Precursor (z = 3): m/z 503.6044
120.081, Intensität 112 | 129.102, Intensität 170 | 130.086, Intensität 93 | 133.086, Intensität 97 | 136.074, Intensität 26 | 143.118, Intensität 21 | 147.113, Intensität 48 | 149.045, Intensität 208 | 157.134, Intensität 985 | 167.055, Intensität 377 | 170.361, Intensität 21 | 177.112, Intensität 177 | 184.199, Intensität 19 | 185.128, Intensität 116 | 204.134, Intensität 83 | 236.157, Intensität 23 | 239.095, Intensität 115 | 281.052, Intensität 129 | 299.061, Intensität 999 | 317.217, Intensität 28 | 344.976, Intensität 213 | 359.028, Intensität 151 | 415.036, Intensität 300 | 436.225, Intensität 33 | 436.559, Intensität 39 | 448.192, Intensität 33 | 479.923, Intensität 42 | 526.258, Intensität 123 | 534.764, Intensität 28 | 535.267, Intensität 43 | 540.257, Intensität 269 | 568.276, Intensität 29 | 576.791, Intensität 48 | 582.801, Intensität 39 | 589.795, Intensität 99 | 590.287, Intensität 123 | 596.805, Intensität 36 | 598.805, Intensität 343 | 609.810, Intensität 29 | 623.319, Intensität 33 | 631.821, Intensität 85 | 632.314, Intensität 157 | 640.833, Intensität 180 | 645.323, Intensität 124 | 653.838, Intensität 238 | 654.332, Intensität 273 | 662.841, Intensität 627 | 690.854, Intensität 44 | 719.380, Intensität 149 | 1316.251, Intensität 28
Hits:
#1 AIQTAIAAATEILGK, carrying a calcium ion in place of two protons (+37.947 Da) at an undetermined site, 0.40
Observed mass: 1507.791 Da
Assignments: 129.102 (y1-H2O), 130.086 (y1-NH3), 147.113 (y1), 157.134 (a2), 185.128 (b2), 204.134 (y2), 317.217 (y3), 479.923 (y14^3), 598.805 (y12^2), 653.838 (y13-H2O^2), 654.332 (y13-NH3^2), 662.841 (y13^2), 719.380 (y14^2)

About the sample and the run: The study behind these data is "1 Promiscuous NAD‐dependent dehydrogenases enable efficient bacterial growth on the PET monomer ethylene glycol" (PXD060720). Biological source: Paracoccus denitrificans SD1. Sample conditions: material: cells. The proteins were cleaved with trypsin. Acquisition: HCD on Orbitrap Exploris 480.